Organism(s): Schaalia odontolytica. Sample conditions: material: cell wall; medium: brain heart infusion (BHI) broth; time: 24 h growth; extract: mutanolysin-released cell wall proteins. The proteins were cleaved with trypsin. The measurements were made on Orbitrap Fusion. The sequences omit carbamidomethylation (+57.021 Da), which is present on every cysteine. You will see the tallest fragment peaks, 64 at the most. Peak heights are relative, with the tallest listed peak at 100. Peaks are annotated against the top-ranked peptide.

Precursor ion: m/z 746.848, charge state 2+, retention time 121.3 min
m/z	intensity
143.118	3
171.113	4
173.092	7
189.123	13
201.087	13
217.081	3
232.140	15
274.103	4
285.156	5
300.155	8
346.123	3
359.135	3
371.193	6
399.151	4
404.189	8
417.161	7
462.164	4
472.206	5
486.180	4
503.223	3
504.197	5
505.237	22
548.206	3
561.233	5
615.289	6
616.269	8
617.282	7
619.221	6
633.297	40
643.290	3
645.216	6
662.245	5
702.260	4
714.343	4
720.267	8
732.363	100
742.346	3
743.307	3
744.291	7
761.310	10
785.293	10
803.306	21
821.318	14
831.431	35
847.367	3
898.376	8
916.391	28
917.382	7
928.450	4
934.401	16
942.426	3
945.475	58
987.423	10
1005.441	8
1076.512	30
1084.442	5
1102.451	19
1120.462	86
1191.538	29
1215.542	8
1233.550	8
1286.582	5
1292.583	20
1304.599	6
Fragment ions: y2-H2O 171.113 | y2 189.123 | b3 274.103 | int(IAD) 300.155 | int(TED) 346.123 | int(ADLA) 371.193 | int(GETE) 417.161 | b5-H2O 486.180 | b5 504.197 | b6 619.221 | b7-H2O 702.260 | b7 720.267 | b8-H2O 803.306 | b8 821.318 | b9-H2O 916.391 | b9 934.401 | b10-H2O 987.423 | b10 1005.441 | b11-H2O 1102.451 | b11 1120.462 | b12-H2O 1215.542 | b12 1233.550 | b13-H2O 1286.582 | b13 1304.599
Shortlist: {"SGETEDTTIADLAVA": "fairly confident"}
Modified residues: none; Bonds covered: 10 of 14; Protein: Enolase (eno, A0A2X0U5Q7); Protein positions: 386-400; Taxon: Schaalia odontolytica; Residues the ladder does not order: S1-E3, T4-E5, V14-A15